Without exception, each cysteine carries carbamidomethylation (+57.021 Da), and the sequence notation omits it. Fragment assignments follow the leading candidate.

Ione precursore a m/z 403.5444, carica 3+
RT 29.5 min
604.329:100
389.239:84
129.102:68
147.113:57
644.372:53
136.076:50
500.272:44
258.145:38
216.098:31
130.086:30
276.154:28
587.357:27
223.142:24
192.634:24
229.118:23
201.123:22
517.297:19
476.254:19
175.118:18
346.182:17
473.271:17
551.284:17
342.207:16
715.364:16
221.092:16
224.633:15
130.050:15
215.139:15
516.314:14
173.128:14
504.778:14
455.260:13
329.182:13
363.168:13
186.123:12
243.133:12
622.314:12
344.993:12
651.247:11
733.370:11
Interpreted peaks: [(147.113, "y1+ +K"), (276.154, "y2+ +E"), (389.239, "y3+ +L"), (517.297, "y4+ +Q"), (604.329, "y5+ +S"), (733.370, "y6+ +E"), (363.168, "b3+ +M[Oxidation]KS"), (476.254, "b4+ +L"), (129.102, "y1-H2O+"), (130.086, "y1-NH3+"), (258.145, "y2-H2O+"), (500.272, "y4-NH3+"), (715.364, "y6-H2O+"), (173.128, "int(SL-CO)"), (201.123, "int(SL)"), (215.139, "int(LE-CO)"), (216.098, "int(SQ)"), (243.133, "int(LE)"), (329.182, "int(SQL)")]
Hits:
1. M[Oxidation]KSLESQLEK, probability 0.99
Theoretical neutral mass: 1207.6118 Da; Observed mass: 1207.611 Da; Order not fixed by the main ion series: M1-S3

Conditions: Species: Homo sapiens. Peptides were produced with trypsin as the protease. Frag. method: HCD.